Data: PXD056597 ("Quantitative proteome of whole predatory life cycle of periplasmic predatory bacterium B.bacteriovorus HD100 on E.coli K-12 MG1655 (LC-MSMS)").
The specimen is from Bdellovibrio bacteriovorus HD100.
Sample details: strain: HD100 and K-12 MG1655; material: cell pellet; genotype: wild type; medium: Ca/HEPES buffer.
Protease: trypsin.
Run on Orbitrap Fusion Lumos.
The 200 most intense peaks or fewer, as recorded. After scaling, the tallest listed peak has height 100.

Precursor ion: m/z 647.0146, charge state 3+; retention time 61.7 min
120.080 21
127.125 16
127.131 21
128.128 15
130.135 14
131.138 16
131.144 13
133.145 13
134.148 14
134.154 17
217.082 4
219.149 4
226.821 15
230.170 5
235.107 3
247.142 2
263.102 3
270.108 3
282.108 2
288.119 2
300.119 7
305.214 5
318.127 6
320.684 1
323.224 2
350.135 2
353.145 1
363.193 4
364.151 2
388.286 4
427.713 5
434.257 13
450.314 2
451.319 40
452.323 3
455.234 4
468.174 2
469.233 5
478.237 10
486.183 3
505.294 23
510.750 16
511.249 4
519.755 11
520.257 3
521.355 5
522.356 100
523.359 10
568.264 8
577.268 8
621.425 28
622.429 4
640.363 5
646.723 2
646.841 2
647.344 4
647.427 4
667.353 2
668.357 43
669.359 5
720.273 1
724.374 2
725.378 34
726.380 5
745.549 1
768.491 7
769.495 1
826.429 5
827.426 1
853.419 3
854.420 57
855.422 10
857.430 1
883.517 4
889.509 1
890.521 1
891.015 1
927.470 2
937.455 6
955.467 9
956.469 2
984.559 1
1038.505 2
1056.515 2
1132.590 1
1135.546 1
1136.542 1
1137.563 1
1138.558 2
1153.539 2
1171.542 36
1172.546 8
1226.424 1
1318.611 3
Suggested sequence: [TMTpro]-EAYGETTDFVAK[TMTpro], 0.99
Modified residues: a TMTpro tag on the N-terminus and a TMTpro tag on K12 | Monoisotopic mass: 1938.0232 Da | Bonds covered: 11 of 11 | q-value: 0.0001 | Source protein: Biopterin-dependent aromatic amino acid hydroxylase family profile domain-containing protein (Bd3537, Q6MHK4) | Protein positions: 465-476 | Protein's organism: Bdellovibrio bacteriovorus | Precursor neutral mass: 1938.022 Da | Order not fixed by the main ion series: none
Peak assignments: {"522.356": "y2+", "854.420": "b5+", "668.357": "b3+", "451.319": "y1+", "1171.542": "b8+", "725.378": "b4+", "621.425": "y3+", "505.294": "b2+", "127.131": "reporter", "120.080": "immonium F", "134.154": "reporter", "127.125": "reporter", "131.138": "reporter", "128.128": "reporter", "134.148": "reporter", "130.135": "reporter", "131.144": "reporter", "434.257": "b1+", "133.145": "reporter", "523.359": "y2+ M+1", "855.422": "b5+ M+1", "955.467": "b6+", "1172.546": "b8+ M+1", "300.119": "int. TTD-H2O", "768.491": "y4+", "318.127": "int. TTD", "937.455": "b6-H2O+", "669.359": "b3+ M+1", "726.380": "b4+ M+1", "826.429": "a5+", "305.214": "cleaved tag", "640.363": "a3+", "219.149": "int. FV-CO", "622.429": "y3+ M+1", "217.082": "int. TD", "883.517": "y5+", "1318.611": "b9+", "235.107": "int. AY", "270.108": "int. GET-H2O", "452.323": "y1+ M+1", "263.102": "int. DF", "1056.515": "b7+", "288.119": "int. GET", "364.151": "int. TDF", "247.142": "int. FV", "350.135": "int. YGE", "1153.539": "b8-H2O+", "1038.505": "b7-H2O+", "927.470": "a6+", "956.469": "b6+ M+1", "984.559": "y6+", "769.495": "y4+ M+1", "827.426": "a5+ M+1"}